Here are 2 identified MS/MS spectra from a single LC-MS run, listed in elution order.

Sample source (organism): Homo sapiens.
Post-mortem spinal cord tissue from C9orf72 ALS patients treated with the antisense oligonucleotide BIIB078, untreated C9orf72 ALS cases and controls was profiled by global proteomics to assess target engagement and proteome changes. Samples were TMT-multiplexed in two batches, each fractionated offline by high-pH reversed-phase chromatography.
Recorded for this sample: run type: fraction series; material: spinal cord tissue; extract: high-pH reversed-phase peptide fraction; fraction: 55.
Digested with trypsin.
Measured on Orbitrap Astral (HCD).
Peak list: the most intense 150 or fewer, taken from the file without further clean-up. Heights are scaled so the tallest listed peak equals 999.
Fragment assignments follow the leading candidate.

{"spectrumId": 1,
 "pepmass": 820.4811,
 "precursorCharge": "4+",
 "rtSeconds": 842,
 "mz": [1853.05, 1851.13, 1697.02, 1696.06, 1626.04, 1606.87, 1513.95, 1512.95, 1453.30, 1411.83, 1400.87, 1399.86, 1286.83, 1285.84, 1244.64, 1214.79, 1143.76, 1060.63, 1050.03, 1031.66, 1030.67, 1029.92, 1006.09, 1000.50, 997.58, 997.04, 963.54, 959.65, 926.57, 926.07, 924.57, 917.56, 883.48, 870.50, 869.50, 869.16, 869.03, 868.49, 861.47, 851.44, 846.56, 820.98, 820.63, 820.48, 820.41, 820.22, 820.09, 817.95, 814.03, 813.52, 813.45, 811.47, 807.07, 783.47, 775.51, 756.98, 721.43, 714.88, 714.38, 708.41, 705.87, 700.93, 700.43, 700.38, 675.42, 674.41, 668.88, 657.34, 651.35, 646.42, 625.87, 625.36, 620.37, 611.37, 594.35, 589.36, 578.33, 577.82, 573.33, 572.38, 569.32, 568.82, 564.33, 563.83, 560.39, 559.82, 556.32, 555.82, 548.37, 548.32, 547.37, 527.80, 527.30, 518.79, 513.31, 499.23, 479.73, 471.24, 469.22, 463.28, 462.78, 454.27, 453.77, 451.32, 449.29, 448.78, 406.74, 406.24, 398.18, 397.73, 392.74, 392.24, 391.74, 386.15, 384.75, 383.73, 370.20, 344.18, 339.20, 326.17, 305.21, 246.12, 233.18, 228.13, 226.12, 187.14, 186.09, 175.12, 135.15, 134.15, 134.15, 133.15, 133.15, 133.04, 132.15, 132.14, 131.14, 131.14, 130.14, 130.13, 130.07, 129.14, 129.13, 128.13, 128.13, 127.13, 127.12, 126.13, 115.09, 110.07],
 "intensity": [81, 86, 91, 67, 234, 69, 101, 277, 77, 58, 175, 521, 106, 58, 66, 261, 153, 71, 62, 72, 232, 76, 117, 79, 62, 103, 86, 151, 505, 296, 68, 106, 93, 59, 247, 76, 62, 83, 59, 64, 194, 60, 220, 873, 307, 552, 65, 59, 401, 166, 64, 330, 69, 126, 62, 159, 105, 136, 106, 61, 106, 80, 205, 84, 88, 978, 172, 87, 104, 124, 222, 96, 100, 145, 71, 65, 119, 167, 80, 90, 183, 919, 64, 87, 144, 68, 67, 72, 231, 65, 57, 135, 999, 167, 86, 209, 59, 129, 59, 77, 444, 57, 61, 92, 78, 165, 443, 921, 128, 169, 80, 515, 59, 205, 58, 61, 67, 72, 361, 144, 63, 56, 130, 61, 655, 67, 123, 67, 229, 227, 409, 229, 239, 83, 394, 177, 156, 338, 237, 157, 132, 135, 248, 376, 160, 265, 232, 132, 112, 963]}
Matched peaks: 451.32 [y1+], 548.37 [y2+], 775.51 [y4+], 1030.67 [y7+], 1143.76 [y8+], 572.38 [y8++], 1214.79 [y9+], 1285.84 [y10+], 1399.86 [y11+], 700.43 [y11++], 1512.95 [y12+], 756.98 [y12++], 1626.04 [y13+], 813.52 [y13++], 1851.13 [y15+], 926.07 [y15++], 1006.09 [y16++], 674.41 [b4+], 811.47 [b5+], 406.24 [b5++], 924.57 [b6+], 462.78 [b6++], 527.30 [b7++], 577.82 [b8++], 714.38 [b10++], 883.48 [b13++], 997.04 [b15++], 869.03 [y14-NH3++], 917.56 [y15-NH3++], 997.58 [y16-NH3++], 397.73 [b5-NH3++], 453.77 [b6-H2O++], 454.27 [b6-NH3++], 518.79 [b7-NH3++], 568.82 [b8-H2O++], 625.36 [b9-H2O++], 705.87 [b10-NH3++], 817.95 [b12-H2O++], 783.47 [a5+], 820.22 [precursor++++], 186.09 [internal-AN], 226.12 [internal-PQ], 228.13 [internal-IN], 326.17 [internal-LET-H2O], 339.20 [internal-PQI], 344.18 [internal-LET], 370.20 [internal-INAA], 386.15 [internal-C[Carbamidomethyl]PQ], 499.23 [internal-LC[Carbamidomethyl]PQ], 110.07 [imm. H], 133.04 [imm. C(cam)], 305.21 [intact tag], 126.13 [tag reporter], 127.12 [tag reporter], 127.13 [tag reporter], 128.13 [tag reporter], 128.13 [tag reporter], 129.13 [tag reporter], 129.14 [tag reporter], 130.13 [tag reporter], 130.14 [tag reporter], 131.14 [tag reporter], 131.14 [tag reporter], 132.14 [tag reporter], 132.15 [tag reporter], 133.15 [tag reporter], 133.15 [tag reporter], 134.15 [tag reporter], 134.15 [tag reporter], 135.15 [tag reporter], 406.74 [b5++ M+1], 463.28 [b6++ M+1], 527.80 [b7++ M+1], 569.32 [b8-H2O++ M+1], 578.33 [b8++ M+1], 625.87 [b9-H2O++ M+1], 675.42 [b4+ M+1], 700.93 [y11++ M+1], 714.88 [b10++ M+1], 926.57 [y15++ M+1], 1031.66 [y7+ M+1], 1400.87 [y11+ M+1], 1513.95 [y12+ M+1]
Putative peptide: [TMTpro]-IAANHLETLC[Carbamidomethyl]PQIINAALALAARPK[TMTpro] as its M+1 isotope 99%
Modified residues: a TMTpro tag on the N-terminus, carbamidomethylation on C10 and a TMTpro tag on K25

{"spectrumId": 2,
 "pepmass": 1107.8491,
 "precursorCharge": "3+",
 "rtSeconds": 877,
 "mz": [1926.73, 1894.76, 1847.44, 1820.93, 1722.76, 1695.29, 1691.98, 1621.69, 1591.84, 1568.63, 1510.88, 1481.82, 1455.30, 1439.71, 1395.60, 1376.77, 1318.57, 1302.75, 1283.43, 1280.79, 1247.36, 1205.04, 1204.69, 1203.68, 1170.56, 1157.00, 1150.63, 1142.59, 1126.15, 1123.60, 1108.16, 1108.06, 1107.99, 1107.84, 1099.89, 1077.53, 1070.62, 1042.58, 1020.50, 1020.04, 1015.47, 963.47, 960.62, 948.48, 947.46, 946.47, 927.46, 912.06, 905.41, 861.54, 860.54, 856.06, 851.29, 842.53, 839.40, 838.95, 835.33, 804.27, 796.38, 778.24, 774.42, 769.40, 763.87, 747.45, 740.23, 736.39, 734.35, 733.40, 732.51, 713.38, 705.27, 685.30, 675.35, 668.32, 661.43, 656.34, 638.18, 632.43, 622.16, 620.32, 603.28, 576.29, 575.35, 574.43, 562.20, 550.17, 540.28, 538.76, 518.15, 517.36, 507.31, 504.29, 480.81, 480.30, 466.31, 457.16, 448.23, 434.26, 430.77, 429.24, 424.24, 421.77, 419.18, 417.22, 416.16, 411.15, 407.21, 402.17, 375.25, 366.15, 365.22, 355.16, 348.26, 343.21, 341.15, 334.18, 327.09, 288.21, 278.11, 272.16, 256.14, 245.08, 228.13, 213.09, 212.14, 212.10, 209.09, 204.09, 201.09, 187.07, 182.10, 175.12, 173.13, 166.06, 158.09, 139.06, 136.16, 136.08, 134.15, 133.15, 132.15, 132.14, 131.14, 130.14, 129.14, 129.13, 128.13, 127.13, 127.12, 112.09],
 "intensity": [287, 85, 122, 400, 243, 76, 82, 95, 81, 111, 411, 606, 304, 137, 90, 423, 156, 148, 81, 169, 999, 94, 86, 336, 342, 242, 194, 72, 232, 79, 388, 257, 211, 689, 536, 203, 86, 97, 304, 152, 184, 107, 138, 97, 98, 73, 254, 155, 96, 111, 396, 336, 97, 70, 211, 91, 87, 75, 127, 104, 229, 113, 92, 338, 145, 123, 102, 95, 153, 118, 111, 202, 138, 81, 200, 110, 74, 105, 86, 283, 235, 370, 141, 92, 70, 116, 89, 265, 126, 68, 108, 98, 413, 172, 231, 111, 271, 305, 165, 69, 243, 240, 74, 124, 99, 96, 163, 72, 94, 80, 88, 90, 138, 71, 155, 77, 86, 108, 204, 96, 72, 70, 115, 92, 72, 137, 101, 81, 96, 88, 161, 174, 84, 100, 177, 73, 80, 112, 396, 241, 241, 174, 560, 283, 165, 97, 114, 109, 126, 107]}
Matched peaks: 175.12 [y1+], 448.23 [y3+], 576.29 [y4+], 675.35 [y5+], 774.42 [y6+], 946.47 [y8+], 1395.60 [y11+], 434.26 [b1+], 747.45 [b4+], 860.54 [b5+], 1203.68 [b8+], 1302.75 [b9+], 158.09 [y1-NH3+], 842.53 [b5-H2O+], 1070.62 [b7-H2O+], 632.43 [a3+], 112.09 [imm. R-NH3], 136.08 [imm. Y], 127.12 [tag reporter], 127.13 [tag reporter], 128.13 [tag reporter], 129.13 [tag reporter], 129.14 [tag reporter], 130.14 [tag reporter], 131.14 [tag reporter], 132.14 [tag reporter], 132.15 [tag reporter], 133.15 [tag reporter], 134.15 [tag reporter], 861.54 [b5+ M+1], 1204.69 [b8+ M+1]
Putative peptide: [TMTpro]-ELISLVEDVSSNYDGC[Carbamidomethyl]C[Carbamidomethyl]EGDVVQC[Carbamidomethyl]IR as its M+1 isotope 90%
Modified residues: a TMTpro tag on the N-terminus, carbamidomethylation on C16, carbamidomethylation on C17 and carbamidomethylation on C24